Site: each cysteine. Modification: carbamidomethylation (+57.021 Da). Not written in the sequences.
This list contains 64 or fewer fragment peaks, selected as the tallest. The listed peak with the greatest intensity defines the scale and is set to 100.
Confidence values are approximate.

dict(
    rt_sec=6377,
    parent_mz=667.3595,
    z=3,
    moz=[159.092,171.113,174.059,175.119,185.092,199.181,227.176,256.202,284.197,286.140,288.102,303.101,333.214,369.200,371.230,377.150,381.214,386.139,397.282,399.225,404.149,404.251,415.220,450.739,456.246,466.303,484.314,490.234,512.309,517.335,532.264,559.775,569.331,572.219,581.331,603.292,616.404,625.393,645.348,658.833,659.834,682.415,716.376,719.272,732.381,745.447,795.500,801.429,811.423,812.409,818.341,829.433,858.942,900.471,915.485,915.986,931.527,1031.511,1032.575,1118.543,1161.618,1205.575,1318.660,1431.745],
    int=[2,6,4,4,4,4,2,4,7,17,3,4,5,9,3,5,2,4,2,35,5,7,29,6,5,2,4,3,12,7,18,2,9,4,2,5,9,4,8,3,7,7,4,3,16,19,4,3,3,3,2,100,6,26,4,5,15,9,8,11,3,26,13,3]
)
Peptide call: GIIDK(+42.01)IISSMAPSIYGHR [highly likely, 90%]
Modified residues: acetylation on K5; Formula: C89H146N24O26S; Calculated mass: 1999.0561 Da; Precursor mass error: +0.3 ppm; Backbone bonds with an ion: 15 of 17; Protein match: DNA replication licensing factor MCM2 (MCM2, P29469); Protein positions: 492-509; Taxon: Saccharomyces cerevisiae; Measured neutral mass: 1999.057 Da; Residues whose order the peaks leave open: G1-I2, G16-H17
Annotated peaks:
- b2, 171.113
- y1, 175.119
- int(PS), 185.092
- int(II-CO), 199.181
- int(II), 227.176
- a3, 256.202
- b3, 284.197
- int(DK(+42.01)), 286.140
- y3, 369.200
- a4, 371.230
- int(SSMA), 377.150
- b4-H2O, 381.214
- int(K(+42.01)II), 397.282
- b4, 399.225
- y7 2+, 415.220
- y8 2+, 450.739
- int(K(+42.01)IIS), 484.314
- int(IIDK(+42.01)), 512.309
- y4, 532.264
- y10 2+, 559.775
- b5, 569.331
- y11 2+, 603.292
- y5, 645.348
- y12 2+, 659.834
- b6, 682.415
- y13 2+, 716.376
- y6, 732.381
- b7, 795.500
- y14 2+, 801.429
- y7-H2O, 811.423
- y7-NH3, 812.409
- y7, 829.433
- y15 2+, 858.942
- y8, 900.471
- y16 2+, 915.485
- y16 2+ isotope, 915.986
- y9, 1031.511
- y10, 1118.543
- y11, 1205.575
- y12, 1318.660
- y13, 1431.745

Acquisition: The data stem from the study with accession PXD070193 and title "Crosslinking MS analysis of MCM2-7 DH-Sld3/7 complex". The material is from Saccharomyces cerevisiae. Crosslinking mass spectrometry was used to check the 3D organisation of the phosphorylated MCM2-7 double hexamer bound to Sld3-Sld7, especially the flexible Sld3/7 regions, in support of cryo-EM models. A single BS3-crosslinked preparation was digested and fractionated by size exclusion chromatography, and each fraction was analysed by LC-MS/MS, with some fractions injected twice. Sample details: run type: fraction series; material: purified MCM2-7 double hexamer-Sld3/Sld7 protein complex; treatment: BS3 crosslinking; dose: 5 mM BS3; extract: tryptic peptides, size exclusion enriched crosslinked peptides; fraction: SEC fraction 9. The digestion used trypsin. The mass spectrometer was Orbitrap Fusion Lumos.